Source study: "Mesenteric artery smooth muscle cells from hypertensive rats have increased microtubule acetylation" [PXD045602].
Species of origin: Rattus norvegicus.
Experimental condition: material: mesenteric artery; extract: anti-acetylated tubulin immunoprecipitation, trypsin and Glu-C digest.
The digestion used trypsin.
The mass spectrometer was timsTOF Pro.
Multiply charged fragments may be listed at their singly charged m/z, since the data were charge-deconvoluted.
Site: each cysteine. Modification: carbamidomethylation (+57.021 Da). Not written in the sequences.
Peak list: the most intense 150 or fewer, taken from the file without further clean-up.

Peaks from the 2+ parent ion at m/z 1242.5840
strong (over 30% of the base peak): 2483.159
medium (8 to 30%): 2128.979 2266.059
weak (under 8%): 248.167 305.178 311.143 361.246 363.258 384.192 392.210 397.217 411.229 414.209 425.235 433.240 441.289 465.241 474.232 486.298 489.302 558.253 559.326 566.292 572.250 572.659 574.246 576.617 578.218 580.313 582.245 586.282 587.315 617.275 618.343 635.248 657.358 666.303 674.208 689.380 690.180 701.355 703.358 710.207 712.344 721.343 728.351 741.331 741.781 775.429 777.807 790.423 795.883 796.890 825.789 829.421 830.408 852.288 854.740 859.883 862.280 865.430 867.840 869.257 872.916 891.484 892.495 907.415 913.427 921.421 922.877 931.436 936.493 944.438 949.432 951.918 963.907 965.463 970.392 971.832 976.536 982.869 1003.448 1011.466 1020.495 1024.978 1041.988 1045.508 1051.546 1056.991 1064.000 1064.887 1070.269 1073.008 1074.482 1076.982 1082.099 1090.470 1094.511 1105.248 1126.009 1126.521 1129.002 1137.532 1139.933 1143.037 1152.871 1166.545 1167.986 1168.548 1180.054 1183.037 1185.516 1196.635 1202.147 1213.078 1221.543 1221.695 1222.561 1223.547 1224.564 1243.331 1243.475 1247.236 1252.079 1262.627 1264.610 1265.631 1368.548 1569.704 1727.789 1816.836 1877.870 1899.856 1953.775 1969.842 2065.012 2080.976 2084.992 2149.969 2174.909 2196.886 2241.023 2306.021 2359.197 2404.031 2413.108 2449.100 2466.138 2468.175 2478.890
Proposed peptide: AFPSAINQDNYPN[+0.9840]GGFTAEQITK
Match confidence: toss-up
Other possibilities: -
Annotated peaks:
y_3 361.246
y_4 489.302
y_5 618.343
y_6 689.380
y_7 790.423
y_10 1051.546
y_11 1166.545
y_17^2+ 949.432
y_21 2266.059
y_22 2413.108
b_5 474.232
b_6 587.315
b_7 701.355
b_8 829.421
b_9 944.438
b_11 1221.543